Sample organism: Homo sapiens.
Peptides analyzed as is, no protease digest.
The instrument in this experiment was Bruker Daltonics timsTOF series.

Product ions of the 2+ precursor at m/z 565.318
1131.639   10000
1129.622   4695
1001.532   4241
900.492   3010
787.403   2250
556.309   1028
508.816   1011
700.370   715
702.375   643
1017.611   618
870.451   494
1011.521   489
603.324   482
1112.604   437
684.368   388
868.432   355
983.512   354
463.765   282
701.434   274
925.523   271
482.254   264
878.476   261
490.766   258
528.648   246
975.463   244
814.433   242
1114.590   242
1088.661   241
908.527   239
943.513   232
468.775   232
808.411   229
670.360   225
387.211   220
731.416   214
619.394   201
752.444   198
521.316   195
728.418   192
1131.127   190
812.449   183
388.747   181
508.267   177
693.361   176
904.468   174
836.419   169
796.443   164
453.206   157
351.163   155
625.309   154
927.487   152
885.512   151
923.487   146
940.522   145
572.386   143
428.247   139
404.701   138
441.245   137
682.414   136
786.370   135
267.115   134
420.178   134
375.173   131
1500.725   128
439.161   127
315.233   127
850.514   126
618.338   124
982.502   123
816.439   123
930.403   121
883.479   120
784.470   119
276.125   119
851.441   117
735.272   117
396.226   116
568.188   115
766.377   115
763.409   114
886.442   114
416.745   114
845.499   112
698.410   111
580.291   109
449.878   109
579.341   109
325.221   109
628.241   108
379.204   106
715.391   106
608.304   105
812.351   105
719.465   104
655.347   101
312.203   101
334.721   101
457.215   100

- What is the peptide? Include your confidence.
  KTLSPRELW
Chance of being right: 99%

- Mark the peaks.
  1129.622 [prec], 1001.532 [y8], 900.492 [y7], 787.403 [y6], 556.309 [prec-H2O^2], 700.370 [y5], 603.324 [y4], 983.512 [y8-H2O], 925.523 [b8], 908.527 [b8-NH3], 812.449 [b7], 315.233 [a3], 883.479 [y7-NH3], 784.470 [a7], 325.221 [b3-H2O]

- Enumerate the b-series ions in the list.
  b7 and b8.